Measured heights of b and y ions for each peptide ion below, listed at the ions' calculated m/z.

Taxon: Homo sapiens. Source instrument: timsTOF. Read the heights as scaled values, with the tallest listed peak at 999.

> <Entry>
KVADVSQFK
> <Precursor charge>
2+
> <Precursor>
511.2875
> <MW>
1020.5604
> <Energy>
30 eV
# Mass	norm. int.	annotation
294.181	267	y2
414.235	999	b4
509.272	363	y4
600.335	337	b6
608.340	598	y5
723.367	375	y6
728.394	541	b7
794.404	865	y7
875.462	325	b8
893.473	604	y8
END

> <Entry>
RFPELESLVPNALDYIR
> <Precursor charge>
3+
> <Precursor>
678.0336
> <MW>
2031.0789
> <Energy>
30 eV
# Mass	norm. int.	annotation
386.703	392	b6²⁺
430.219	457	b7²⁺
451.266	218	y3
481.259	457	y8²⁺
486.761	310	b8²⁺
530.272	246	b4
566.293	114	y4
643.356	210	b5
677.362	339	b12²⁺
679.377	339	y5
750.414	93	y6
772.399	460	b6
859.431	325	b7
864.457	364	y7
961.510	999	y8
972.515	157	b8
1060.579	139	y9
1071.583	232	b9
END

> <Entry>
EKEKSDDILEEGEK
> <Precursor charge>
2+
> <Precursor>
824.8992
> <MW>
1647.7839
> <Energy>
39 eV
# Mass	norm. int.	annotation
258.145	266	b2
276.155	695	y2
333.177	999	y3
387.187	780	b3
462.219	771	y4
515.282	714	b4
591.262	647	y5
602.314	523	b5
704.346	609	y6
717.341	419	b6
817.430	695	y7
832.368	476	b7
932.457	209	y8
1047.484	542	y9
1058.536	295	b9
1134.516	666	y10
1187.579	352	b10
1373.643	181	b12
END

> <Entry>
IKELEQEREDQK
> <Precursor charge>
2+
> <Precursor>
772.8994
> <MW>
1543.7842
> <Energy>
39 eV
# Mass	norm. int.	annotation
242.186	789	b2
275.171	326	y2
371.229	999	b3
390.198	497	y3
484.313	315	b4
519.241	287	y4
613.356	409	b5
675.342	254	y5
804.385	315	y6
870.457	519	b7
932.443	381	y7
1061.486	536	y8
1174.570	237	y9
1270.627	563	b10
1303.612	342	y10
1398.686	226	b11
END

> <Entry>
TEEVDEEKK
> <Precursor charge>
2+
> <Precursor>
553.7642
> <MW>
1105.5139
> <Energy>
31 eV
# Mass	norm. int.	annotation
231.098	421	b2
275.208	911	y2
360.140	824	b3
404.250	911	y3
533.293	184	y4
574.235	464	b5
648.320	999	y5
747.388	999	y6
832.321	692	b7
876.431	158	y7
1005.474	456	y8
END

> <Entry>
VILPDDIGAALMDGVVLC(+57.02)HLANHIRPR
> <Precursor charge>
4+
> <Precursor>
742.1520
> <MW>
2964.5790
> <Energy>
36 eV
# Mass	norm. int.	annotation
637.338	999	y10²⁺
743.415	735	y12²⁺
821.460	507	y14²⁺
878.973	543	y15²⁺
894.493	176	b9
944.493	500	y16²⁺
965.530	375	b10
1001.035	492	y17²⁺
1036.554	529	y18²⁺
1072.072	500	y19²⁺
1078.614	323	b11
1100.583	492	y20²⁺
1157.125	867	y21²⁺
END

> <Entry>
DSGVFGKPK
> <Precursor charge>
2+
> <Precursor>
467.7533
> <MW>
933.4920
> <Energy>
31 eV
# Mass	norm. int.	annotation
244.166	811	y2
359.156	979	b4
429.282	643	y4
576.350	742	y5
675.419	999	y6
732.440	89	y7
END

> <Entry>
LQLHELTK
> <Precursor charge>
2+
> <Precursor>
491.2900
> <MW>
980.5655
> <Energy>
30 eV
# Mass	norm. int.	annotation
242.150	228	b2
361.245	228	y3
490.287	385	y4
492.293	314	b4
621.336	599	b5
627.346	663	y5
734.420	521	b6
740.430	999	y6
835.467	200	b7
868.489	621	y7
END

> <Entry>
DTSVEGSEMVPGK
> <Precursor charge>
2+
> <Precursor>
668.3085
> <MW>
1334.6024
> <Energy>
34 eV
# Mass	norm. int.	annotation
301.187	999	y3
304.114	89	b3
400.255	86	y4
403.182	137	b4
531.296	99	y5
532.225	94	b5
589.246	75	b6
660.339	81	y6
676.278	42	b7
747.371	166	y7
804.392	568	y8
805.321	104	b8
933.435	501	y9
936.362	67	b9
1032.503	58	y10
1035.430	78	b10
1119.535	95	y11
1132.483	63	b11
END

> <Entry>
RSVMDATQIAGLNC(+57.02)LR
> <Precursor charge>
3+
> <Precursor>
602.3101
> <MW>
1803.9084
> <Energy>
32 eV
# Mass	norm. int.	annotation
288.203	137	y2
338.184	214	y5²⁺
343.209	290	b3
366.695	320	y6²⁺
402.213	461	y7²⁺
448.234	221	y3
474.249	133	b4
562.277	416	y4
589.276	640	b5
660.313	446	b6
675.361	275	y5
679.348	400	b13²⁺
732.382	999	y6
761.361	278	b7
803.419	496	y7
889.420	408	b8
916.503	366	y8
1002.504	313	b9
1044.562	34	y9
END

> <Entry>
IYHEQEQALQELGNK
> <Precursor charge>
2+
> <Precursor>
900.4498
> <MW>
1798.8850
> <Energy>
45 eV
# Mass	norm. int.	annotation
414.214	589	b3
671.315	871	b5
999.453	999	b8
1112.537	500	b9
1386.686	679	y12
END

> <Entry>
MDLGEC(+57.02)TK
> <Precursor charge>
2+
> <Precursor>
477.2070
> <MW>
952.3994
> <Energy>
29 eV
# Mass	norm. int.	annotation
247.075	341	b2
360.159	386	b3
408.191	525	y3
537.234	120	y4
546.223	480	b5
594.255	999	y5
707.339	885	y6
822.366	809	y7
END